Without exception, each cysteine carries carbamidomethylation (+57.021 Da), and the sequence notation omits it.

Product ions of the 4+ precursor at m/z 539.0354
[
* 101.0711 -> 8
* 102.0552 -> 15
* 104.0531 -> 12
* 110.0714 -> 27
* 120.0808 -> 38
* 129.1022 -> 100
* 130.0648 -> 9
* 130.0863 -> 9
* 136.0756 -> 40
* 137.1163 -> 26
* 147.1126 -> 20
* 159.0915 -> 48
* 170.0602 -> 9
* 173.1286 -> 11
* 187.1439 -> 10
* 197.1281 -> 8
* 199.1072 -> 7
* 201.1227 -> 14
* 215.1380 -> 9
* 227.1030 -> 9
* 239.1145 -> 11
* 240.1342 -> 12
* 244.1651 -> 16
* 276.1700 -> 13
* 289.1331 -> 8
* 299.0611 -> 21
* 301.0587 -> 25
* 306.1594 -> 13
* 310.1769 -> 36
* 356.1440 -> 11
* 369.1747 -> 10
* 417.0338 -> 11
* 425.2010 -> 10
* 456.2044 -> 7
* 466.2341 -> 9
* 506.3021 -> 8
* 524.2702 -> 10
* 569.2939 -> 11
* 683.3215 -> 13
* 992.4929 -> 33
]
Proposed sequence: EKEISLWFKPEELVDYK
Estimated confidence: very likely
Precursor error: +1.5 ppm; Matched intensity: 66%; From protein: Nucleoside diphosphate kinase B (NME2, P22392)
Assignments: 102.0552 [a1]; 120.0808 [imm. F]; 129.1022 [y1-H2O]; 130.0863 [y1-NH3]; 136.0756 [imm. Y]; 147.1126 [y1]; 159.0915 [imm. W]; 173.1286 [internal IS-CO]; 199.1072 [internal PE-CO]; 201.1227 [internal IS]; 227.1030 [internal PE]; 240.1342 [b2-H2O]; 276.1700 [internal FK]; 310.1769 [y2]; 356.1440 [internal PEE]; 369.1747 [b3-H2O]; 425.2010 [y3]; 524.2702 [y4]; 569.2939 [b5-H2O]; 683.3215 [internal PEELVD]; 992.4929 [y8]

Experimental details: The sample is from Homo sapiens. The sample: strain: MCF-7; material: cell lysate; method: SILAC, Q Exactive; silac pair: MCF-7 vs MCF-7 control. Spectra were acquired by HCD fragmentation.